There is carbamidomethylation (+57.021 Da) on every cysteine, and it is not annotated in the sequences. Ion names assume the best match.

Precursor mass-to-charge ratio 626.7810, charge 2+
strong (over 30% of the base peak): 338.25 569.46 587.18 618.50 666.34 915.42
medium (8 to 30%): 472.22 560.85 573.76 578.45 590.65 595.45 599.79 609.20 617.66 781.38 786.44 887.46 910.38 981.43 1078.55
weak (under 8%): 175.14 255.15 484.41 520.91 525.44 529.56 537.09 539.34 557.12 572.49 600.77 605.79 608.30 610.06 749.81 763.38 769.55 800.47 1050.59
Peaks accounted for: 175.14 is y1, 255.15 is b2-NH3, 338.25 is y2, 472.22 is b4, 569.46 is y10++, 587.18 is b5, 595.45 is y5, 617.66 is parent-H2O++, 666.34 is y6, 763.38 is y7-H2O, 781.38 is y7, 786.44 is b8, 887.46 is a9, 910.38 is y8, 915.42 is b9, 981.43 is y9, 1078.55 is b10
Proposed peptides: {"DRAEDAGAEYR": 0.99}
Chemical formula: C50H77N17O21 | Explained intensity: 70% | Bond coverage: 9 of 10 | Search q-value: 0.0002 | Order not shown by the fragments: G7-A8

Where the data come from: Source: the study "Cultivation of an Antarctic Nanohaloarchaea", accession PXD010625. Experimental condition: run type: fraction series; organism: Candidatus Nanohaloarchaeum antarcticus with Halorubrum lacusprofundi (enrichment co-culture); material: cells (whole cell protein extract); extract: SDS-PAGE gel slice, in-gel trypsin digest; fraction: gel slice 52-95 kDa. Protease for the digest: trypsin. The mass spectrometer used for acquisition was Orbitrap Fusion Lumos. Fragment masses are of low resolution, good to about 0.5 m/z.